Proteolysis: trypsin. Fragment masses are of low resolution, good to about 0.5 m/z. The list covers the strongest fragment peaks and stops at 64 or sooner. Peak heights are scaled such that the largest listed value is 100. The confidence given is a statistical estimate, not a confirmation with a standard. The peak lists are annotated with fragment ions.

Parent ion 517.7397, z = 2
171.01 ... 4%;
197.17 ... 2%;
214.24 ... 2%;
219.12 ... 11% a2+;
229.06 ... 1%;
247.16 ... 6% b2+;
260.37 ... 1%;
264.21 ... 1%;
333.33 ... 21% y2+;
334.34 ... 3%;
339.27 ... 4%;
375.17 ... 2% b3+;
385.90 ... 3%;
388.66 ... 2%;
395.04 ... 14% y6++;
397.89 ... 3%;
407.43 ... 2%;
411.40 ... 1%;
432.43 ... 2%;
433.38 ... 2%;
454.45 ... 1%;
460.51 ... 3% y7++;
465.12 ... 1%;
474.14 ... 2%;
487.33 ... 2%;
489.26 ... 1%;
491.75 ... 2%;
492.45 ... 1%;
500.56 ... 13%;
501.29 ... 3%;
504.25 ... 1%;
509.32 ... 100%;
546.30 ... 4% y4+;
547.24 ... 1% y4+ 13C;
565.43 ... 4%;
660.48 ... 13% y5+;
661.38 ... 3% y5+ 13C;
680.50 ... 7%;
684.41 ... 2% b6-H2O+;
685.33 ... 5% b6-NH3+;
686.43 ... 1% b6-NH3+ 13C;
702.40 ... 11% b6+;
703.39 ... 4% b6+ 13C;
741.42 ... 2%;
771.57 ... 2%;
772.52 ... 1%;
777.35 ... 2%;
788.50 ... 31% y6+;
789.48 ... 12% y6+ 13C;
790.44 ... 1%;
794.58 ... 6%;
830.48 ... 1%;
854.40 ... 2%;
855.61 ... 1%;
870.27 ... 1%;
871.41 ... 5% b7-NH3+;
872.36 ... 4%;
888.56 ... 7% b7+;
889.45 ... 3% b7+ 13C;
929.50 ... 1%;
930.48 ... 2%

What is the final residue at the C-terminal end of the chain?
Lysine, symbol K.

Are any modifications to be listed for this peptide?
No, there is none to report.

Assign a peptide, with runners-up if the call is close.
* DMQNNVWK (confidence 99%)